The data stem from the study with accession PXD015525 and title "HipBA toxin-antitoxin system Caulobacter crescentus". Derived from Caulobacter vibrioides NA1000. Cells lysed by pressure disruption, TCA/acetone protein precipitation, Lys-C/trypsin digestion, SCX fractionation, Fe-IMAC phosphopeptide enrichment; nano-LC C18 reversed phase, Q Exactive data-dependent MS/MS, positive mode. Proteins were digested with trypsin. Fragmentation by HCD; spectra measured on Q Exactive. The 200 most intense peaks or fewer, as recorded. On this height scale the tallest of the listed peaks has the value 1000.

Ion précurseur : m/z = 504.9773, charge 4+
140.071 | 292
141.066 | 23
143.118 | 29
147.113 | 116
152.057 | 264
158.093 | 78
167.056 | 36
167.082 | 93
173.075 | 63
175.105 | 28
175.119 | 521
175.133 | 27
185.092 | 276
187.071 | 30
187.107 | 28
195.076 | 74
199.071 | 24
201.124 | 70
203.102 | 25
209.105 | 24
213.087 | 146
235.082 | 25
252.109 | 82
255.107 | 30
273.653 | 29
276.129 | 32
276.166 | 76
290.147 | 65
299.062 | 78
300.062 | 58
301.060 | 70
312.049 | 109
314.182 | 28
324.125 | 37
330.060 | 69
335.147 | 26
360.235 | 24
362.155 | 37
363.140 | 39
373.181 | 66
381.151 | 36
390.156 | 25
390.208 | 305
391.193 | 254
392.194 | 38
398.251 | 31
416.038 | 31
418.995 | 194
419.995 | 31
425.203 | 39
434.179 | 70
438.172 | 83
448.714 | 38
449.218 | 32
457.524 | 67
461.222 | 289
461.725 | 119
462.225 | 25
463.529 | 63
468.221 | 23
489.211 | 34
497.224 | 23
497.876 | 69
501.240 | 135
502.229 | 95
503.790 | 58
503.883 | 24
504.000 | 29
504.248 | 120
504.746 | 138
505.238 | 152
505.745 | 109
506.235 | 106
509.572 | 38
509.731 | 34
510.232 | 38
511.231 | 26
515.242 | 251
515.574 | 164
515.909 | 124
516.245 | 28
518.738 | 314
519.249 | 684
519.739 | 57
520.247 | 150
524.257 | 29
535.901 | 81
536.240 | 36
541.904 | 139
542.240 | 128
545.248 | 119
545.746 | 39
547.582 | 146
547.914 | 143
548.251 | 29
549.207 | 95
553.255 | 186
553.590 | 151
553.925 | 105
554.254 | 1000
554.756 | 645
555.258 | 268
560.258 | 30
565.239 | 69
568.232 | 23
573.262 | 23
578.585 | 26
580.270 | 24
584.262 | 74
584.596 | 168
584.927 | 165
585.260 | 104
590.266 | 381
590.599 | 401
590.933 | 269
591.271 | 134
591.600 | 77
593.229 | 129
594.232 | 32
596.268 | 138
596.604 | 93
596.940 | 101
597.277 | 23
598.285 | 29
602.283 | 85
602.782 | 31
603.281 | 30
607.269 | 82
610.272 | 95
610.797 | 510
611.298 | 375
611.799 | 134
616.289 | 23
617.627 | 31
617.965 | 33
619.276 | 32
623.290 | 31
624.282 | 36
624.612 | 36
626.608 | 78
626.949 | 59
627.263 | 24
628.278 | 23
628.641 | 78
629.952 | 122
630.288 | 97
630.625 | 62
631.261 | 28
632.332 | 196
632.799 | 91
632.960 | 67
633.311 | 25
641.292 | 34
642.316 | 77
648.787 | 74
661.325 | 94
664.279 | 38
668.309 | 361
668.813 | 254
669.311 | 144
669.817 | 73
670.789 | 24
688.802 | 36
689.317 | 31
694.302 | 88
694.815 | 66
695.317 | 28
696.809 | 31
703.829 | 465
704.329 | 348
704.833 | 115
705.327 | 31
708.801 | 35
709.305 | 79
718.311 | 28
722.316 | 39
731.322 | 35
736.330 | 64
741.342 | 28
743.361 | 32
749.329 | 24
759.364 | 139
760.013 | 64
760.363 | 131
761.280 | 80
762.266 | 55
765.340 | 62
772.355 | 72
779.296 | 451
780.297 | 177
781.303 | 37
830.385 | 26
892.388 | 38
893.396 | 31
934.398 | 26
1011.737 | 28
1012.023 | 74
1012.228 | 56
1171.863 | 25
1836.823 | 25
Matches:
1. ETENHADLADRASSETDR, secure, 99%
Modified residues: none | Elemental formula: C78H125N27O36 | Matched intensity: 50% | Cleavages seen: 17 of 17 | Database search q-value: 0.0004 | Source protein: RNA polymerase-binding transcription factor DksA (dksA, B8H0C0) | Neutral mass: 2015.880 Da | Order not fixed by the main ion series: none
Identified fragments: 175.119 = y1, 290.147 = y2, 391.193 = y3, 607.269 = y5, 694.302 = y6, 765.340 = y7, 461.222 = y8 2+, 518.738 = y9 2+, 554.254 = y10 2+, 610.797 = y11 2+, 668.309 = y12 2+, 703.829 = y13 2+, 772.355 = y14 2+, 515.242 = y14 3+, 553.255 = y15 3+, 596.268 = y16 3+, 629.952 = y17 3+, 749.329 = b14 2+, 158.093 = y1-NH3, 373.181 = y3-H2O, 502.229 = y4-H2O, 252.109 = y4-NH3 2+, 509.731 = y9-H2O 2+, 545.248 = y10-H2O 2+, 602.283 = y11-NH3 2+, 213.087 = b2-H2O, 593.229 = b5-H2O, 779.296 = b7-H2O, 390.156 = b7-H2O 2+, 892.388 = b8-H2O, 696.809 = b13-H2O 2+, 203.102 = a2, 187.071 = int(AD), 209.105 = int(HA), 363.140 = int(ENH-H2O), 381.151 = int(ENH), 438.172 = int(NHAD), 392.194 = y3 13C, 461.725 = y8 2+ 13C, 462.225 = y8 2+ 13C2, 510.232 = y9-H2O 2+ 13C, 515.574 = y14 3+ 13C, 515.909 = y14 3+ 13C2, 516.245 = y14 3+ 13C3, 545.746 = y10-H2O 2+ 13C, 553.590 = y15 3+ 13C, 553.925 = y15 3+ 13C2, 554.756 = y10 2+ 13C, 555.258 = y10 2+ 13C2, 594.232 = b5-H2O 13C, 596.604 = y16 3+ 13C, 596.940 = y16 3+ 13C2, 597.277 = y16 3+ 13C3, 602.782 = y11-NH3 2+ 13C, 603.281 = y11-NH3 2+ 13C2, 611.298 = y11 2+ 13C, 611.799 = y11 2+ 13C2, 630.288 = y17 3+ 13C, 630.625 = y17 3+ 13C2, 668.813 = y12 2+ 13C, 669.311 = y12 2+ 13C2, 669.817 = y12 2+ 13C3, 704.329 = y13 2+ 13C, 704.833 = y13 2+ 13C2, 780.297 = b7-H2O 13C, 781.303 = b7-H2O 13C2, 893.396 = b8-H2O 13C